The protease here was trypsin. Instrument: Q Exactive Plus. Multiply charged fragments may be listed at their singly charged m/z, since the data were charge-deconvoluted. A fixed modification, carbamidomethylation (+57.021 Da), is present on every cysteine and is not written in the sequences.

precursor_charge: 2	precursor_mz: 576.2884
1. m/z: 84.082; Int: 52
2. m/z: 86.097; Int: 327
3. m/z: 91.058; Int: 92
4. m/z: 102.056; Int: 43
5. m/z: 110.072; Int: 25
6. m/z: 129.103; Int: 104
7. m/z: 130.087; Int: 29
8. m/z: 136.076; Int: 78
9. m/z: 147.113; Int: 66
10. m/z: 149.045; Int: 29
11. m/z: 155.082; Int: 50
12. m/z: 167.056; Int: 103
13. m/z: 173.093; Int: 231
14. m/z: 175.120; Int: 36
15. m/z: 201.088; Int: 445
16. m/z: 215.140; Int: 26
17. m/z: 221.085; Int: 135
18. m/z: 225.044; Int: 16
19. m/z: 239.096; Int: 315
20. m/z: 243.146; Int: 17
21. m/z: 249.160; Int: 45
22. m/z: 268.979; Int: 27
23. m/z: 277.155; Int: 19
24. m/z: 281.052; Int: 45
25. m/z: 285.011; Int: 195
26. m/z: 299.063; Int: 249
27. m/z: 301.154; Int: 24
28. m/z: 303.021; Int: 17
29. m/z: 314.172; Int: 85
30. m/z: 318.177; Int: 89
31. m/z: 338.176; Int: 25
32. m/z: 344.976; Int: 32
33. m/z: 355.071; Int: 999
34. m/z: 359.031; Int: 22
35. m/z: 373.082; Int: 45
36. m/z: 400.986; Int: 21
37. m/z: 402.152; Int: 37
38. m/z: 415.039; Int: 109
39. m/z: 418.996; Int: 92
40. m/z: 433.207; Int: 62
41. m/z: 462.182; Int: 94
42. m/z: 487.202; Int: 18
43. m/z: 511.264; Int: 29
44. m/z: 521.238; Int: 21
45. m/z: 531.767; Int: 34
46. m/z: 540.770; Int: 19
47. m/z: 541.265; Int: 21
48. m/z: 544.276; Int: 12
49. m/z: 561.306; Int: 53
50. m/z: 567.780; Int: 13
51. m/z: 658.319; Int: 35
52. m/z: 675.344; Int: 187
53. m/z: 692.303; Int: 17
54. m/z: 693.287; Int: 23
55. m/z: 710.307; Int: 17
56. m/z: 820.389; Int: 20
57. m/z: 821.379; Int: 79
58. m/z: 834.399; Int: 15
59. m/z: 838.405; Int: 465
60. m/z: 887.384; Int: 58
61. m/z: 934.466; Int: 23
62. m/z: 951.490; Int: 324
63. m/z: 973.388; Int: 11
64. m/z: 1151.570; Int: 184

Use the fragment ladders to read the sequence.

The neutral mass is 1150.562 Da for the 2+ precursor at m/z 576.2884.

From a start of water plus a proton (19.018), the y ions read from the C-terminal end:
y1 147.113: +128.095 = K
y3 318.177: +171.064 = a gap that fits G + N (order open)
y4 433.207: +115.030 = D
y5 561.306: +128.099 = K
y6 675.344: +114.038 = N
y7 838.405: +163.061 = Y
y8 951.490: +113.085 = L/I
The last y ion falls 200.08 short of MH+, which corresponds to a gap that fits A + E (order open)

Beginning at a proton (1.007), read the b ions from the N-terminus:
b2 201.088: +200.081 = a gap that fits A + E (order open)
b3 314.172: +113.084 = L/I
b ion 834.399: +520.227 = a gap of unknown composition
The gap from the last b ion to the whole peptide (MH+, less water) is 299.16, which corresponds to a gap that fits L/I + W (order open)

Together the steps give (200.081 Da)LYNKD(171.064 Da)K, with each open stretch written as its mass. L stands for leucine or isoleucine, which have the same mass.

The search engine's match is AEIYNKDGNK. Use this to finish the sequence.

AE accounts for the 200.081 gap (calc. 200.080).
GN accounts for the 171.064 gap (calc. 171.064).
Peptide mass: 1150.562 Da (calculated).

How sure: near certain
Ions assigned: {"immonium K-NH3": 84.08, "immonium L/I": 86.10, "immonium E": 102.06, "y1-H2O": 129.10, "y1-NH3": 130.09, "immonium Y": 136.08, "y1": 147.11, "a2": 173.09, "b2": 201.09, "y2-H2O": 243.15, "int(IY-CO)": 249.16, "int(IY)": 277.16, "y3-NH3": 301.15, "b3": 314.17, "y3": 318.18, "y6++": 338.18, "y4": 433.21, "int(YNKD)": 521.24, "y9-H2O++": 531.77, "y9++": 540.77, "y5-NH3": 544.28, "y5": 561.31, "parent-NH3++": 567.78, "y6-NH3": 658.32, "y6": 675.34, "y7-H2O": 820.39, "y7-NH3": 821.38, "b7": 834.40, "y7": 838.41, "y8-NH3": 934.47, "y8": 951.49, "parent": 1151.57}